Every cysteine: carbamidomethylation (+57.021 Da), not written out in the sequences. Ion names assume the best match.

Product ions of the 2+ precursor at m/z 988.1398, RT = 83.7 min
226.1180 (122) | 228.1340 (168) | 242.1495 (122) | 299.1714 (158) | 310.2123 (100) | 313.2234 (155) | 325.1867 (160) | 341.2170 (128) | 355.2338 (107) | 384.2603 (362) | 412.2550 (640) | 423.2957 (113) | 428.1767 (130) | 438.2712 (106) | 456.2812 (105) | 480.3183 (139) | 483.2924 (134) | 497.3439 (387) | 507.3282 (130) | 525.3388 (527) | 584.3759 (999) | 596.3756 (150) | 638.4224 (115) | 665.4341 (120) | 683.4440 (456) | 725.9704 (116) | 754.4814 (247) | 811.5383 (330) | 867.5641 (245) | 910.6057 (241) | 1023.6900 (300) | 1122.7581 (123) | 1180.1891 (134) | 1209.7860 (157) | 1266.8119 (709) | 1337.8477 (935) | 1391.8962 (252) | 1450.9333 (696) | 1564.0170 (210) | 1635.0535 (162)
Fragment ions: 584.3759 y5, 683.4440 y6, 811.5383 y7, 910.6057 y8, 1023.6900 y9, 1122.7581 y10, 1209.7860 y11, 1266.8119 y12, 1337.8477 y13, 1450.9333 y14, 725.9704 y14^2+, 1564.0170 y15, 1635.0535 y16, 228.1340 b3, 341.2170 b4, 412.2550 b5, 525.3388 b6, 638.4224 b7, 1391.8962 b15, 507.3282 b6-18, 313.2234 a4, 384.2603 a5, 497.3439 a6, 226.1180 int(PQ), 242.1495 int(GLA), 325.1867 int(VPQ), 355.2338 int(LGLA), 438.2712 int(PQVL)
Putative IDs:
1. GLGLAIIAGSVLVKVPQVLK (confidence 99%)
Modifications: none
Monoisotopic mass: 1974.2605 Da
Precursor mass error: +2.3 ppm
Bond coverage: 13 of 19
Protein match: Mannose-P-dolichol utilization defect 1 protein homolog (CG3792, Q9VMW8)
Location: 40-59
Organism: Drosophila melanogaster
Neutral mass: 1974.265 Da
Order not fixed by the main ion series: G1-G3, P16-K20

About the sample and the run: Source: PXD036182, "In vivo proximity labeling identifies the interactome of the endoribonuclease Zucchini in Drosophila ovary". organism=Drosophila melanogaster. Conditions of this sample: material: ovary; genotype: transgenic Zucchini-TurboID; treatment: bait: Zucchini-TurboID; extract: streptavidin-enriched biotinylated peptides. Protease for the digest: trypsin. Tandem mass spectra were obtained on Orbitrap Eclipse by means of HCD fragmentation.